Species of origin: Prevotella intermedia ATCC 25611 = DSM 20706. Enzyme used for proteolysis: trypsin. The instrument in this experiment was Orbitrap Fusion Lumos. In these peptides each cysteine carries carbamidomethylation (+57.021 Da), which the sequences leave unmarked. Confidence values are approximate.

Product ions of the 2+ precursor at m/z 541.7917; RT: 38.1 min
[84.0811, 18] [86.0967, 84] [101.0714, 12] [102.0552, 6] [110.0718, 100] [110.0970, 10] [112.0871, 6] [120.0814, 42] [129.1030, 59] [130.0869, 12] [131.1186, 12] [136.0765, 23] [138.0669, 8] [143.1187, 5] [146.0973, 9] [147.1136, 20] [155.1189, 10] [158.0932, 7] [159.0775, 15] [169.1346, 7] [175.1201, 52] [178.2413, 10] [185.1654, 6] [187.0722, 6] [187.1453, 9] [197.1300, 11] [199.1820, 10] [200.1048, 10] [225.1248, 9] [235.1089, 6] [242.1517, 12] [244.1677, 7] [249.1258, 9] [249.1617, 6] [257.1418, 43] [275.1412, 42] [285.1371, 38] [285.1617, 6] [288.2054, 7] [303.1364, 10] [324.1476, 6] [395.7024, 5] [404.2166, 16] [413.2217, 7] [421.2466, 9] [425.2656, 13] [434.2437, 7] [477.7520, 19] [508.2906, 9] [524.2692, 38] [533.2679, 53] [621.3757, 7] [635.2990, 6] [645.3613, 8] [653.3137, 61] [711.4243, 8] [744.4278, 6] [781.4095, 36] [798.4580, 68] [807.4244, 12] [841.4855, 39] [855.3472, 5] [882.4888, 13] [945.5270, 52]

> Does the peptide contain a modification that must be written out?
Negative.

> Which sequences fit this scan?
HFSFIYIR
Match confidence: 0.99

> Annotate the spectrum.
y1 175.1201, y2 288.2054, y5 711.4243, y6 798.4580, y7 945.5270, b2 285.1371, y1-NH3 158.0932, y3-NH3 434.2437, a2 257.1418, int(FS) 235.1089, immonium L/I 86.0967, immonium H 110.0718, immonium R-NH3 112.0871, immonium F 120.0814, immonium Y 136.0765

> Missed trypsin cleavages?
It has none.

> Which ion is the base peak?
m/z 110.0718 = immonium H; the immonium ion of histidine.

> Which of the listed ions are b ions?
b2.

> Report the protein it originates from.
Adenine DNA glycosylase (PI172_0705, A0AAD1F6Q7), residues 249 to 256; number of other genes with the same peptide: 2.